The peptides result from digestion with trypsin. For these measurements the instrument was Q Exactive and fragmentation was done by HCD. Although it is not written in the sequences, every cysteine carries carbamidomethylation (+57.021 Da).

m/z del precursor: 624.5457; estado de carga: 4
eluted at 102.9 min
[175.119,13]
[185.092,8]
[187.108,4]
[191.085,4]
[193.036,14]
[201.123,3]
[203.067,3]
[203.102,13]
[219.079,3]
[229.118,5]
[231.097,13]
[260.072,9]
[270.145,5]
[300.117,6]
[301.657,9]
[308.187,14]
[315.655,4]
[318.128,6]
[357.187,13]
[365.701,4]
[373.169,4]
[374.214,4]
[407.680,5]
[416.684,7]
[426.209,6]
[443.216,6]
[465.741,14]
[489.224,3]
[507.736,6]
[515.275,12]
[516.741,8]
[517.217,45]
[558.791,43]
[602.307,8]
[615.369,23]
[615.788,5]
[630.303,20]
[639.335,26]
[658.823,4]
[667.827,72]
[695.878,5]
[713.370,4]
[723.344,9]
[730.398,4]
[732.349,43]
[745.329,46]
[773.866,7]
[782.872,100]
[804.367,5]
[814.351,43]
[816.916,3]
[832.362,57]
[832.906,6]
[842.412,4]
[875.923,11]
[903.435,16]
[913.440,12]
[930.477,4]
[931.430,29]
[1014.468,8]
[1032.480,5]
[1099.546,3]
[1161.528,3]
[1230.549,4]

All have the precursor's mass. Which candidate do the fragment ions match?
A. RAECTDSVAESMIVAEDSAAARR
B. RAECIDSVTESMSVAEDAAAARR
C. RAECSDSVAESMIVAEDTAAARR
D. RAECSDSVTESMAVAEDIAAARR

RAECIDSVTESMSVAEDAAAARR (B). Count of matched b and y ions: 3 for A, 25 for B, 3 for C and 3 for D.

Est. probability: 99%
Peak labels:
175.119	y1
615.369	y6
308.187	y6^2
730.398	y7
365.701	y7^2
930.477	y9
465.741	y9^2
515.275	y10^2
558.791	y11^2
667.827	y13^2
732.349	y14^2
782.872	y15^2
875.923	y17^2
357.187	b3
517.217	b4
630.303	b5
315.655	b5^2
745.329	b6
373.169	b6^2
832.362	b7
416.684	b7^2
931.430	b8
1032.480	b9
516.741	b9^2
1161.528	b10
713.370	y7-NH3
842.412	y8-NH3
913.440	y9-NH3
1099.546	y11-NH3
658.823	y13-H2O^2
723.344	y14-H2O^2
773.866	y15-H2O^2
814.351	b7-H2O
407.680	b7-H2O^2
1014.468	b9-H2O
507.736	b9-H2O^2
1230.549	b11-H2O
489.224	a4
602.307	a5
804.367	a7
903.435	a8
187.108	int(SV)
191.085	int(SM-CO)
201.123	int(VT)
203.067	int(DS)
203.102	int(TE-CO)
219.079	int(SM)
229.118	int(ID)
231.097	int(TE)
300.117	int(TES-H2O)
318.128	int(TES)